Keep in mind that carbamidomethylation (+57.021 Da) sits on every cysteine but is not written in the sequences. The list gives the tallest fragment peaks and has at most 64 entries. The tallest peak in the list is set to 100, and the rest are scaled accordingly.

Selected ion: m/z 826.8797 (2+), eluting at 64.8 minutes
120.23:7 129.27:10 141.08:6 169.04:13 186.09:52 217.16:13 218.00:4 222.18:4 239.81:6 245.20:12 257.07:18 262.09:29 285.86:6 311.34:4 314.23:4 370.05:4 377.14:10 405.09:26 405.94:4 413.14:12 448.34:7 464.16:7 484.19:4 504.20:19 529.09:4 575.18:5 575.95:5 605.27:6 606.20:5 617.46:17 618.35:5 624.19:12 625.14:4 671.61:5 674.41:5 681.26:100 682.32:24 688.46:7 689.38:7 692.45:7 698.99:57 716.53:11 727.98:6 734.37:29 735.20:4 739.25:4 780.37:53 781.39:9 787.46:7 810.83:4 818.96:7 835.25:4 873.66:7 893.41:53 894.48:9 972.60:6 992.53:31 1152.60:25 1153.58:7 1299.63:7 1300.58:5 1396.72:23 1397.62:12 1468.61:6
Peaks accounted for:
- y2, 262.09
- y3, 377.14
- y4, 464.16
- y5, 624.19
- y6, 681.26
- y7, 780.37
- y8, 893.41
- y9, 992.53
- y10, 1152.60
- y11, 1299.63
- y12, 1396.72
- y12++, 698.99
- y13++, 734.37
- b2, 186.09
- b3, 257.07
- b8, 873.66
- b9, 972.60
- y2-NH3, 245.20
- b2-NH3, 169.04
- b5-NH3, 484.19
- imm(F), 120.23
- y5 iso1, 625.14
- y6 iso1, 682.32
- y7 iso1, 781.39
- y8 iso1, 894.48
- y10 iso1, 1153.58
- y11 iso1, 1300.58
- y12 iso1, 1397.62
Candidate peptides: {"GQAPFCVLVGCSDSR": "99%"}
Mods: only the fixed ones
Chemical formula: C68H109N21O23S2
Calculated mass: 1651.7447 Da
Error: +0.1 ppm
Matched intensity: 71%
Cleavages seen: 12 of 14
Residues whose order the peaks leave open: G1-Q2, S14-R15

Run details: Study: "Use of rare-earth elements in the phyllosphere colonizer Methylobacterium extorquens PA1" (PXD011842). The biological source of the sample is Methylorubrum extorquens PA1. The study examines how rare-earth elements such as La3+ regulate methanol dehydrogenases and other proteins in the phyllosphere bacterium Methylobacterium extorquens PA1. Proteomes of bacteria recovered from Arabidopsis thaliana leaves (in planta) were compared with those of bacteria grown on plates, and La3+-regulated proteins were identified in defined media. The sample: strain: PA1; material: bacterial cells. The digestion used trypsin. The measurements used Orbitrap Fusion as the mass spectrometer and HCD for fragmentation. Low-resolution MS/MS; allow 0.5 m/z on fragment masses.